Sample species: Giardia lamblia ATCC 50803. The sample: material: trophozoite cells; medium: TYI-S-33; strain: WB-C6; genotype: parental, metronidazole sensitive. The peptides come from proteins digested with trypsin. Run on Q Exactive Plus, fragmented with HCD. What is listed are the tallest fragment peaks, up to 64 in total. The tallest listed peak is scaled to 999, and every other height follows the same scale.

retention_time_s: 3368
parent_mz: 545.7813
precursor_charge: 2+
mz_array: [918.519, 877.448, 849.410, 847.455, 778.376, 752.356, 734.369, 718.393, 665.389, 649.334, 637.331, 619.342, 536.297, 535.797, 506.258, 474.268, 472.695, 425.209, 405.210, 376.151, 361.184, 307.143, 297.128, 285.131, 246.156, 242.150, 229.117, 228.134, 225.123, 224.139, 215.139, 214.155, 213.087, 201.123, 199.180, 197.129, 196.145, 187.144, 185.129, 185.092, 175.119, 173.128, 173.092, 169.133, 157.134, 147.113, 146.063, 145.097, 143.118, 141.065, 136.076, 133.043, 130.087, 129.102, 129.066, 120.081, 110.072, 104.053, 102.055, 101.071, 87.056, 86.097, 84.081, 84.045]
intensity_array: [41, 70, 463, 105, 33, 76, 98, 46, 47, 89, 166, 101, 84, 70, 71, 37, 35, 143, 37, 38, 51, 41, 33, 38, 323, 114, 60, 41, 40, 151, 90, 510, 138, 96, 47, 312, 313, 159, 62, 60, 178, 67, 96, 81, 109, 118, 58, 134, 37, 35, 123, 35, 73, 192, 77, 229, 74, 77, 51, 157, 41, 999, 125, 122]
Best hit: QLPDYIDAR
Probability: 85%
Lower-ranked matches: QIPDYIDAR 15%
I/L variants: identical fragment masses.
Precursor mass error: +2.4 ppm; Intensity explained: 52%; Backbone bonds with an ion: 7 of 8; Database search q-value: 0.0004; Organism: Giardia intestinalis; Neutral mass: 1089.548 Da; Order not shown by the fragments: Q1-L2
Labelled peaks, taking the likeliest candidate: imm Q-17 at 84.05 | imm L/I at 86.10 | a1 at 101.07 | imm Y at 136.08 | y1 at 175.12 | internal-PD-28 at 185.09 | internal-ID-28 at 201.12 | internal-PD at 213.09 | a2 at 214.16 | b2-18 at 224.14 | b2-17 at 225.12 | internal-ID at 229.12 | b2 at 242.15 | y2 at 246.16 | y3 at 361.18 | internal-PDY at 376.15 | y7(2+) at 425.21 | y4 at 474.27 | y5 at 637.33 | y6 at 752.36 | y7 at 849.41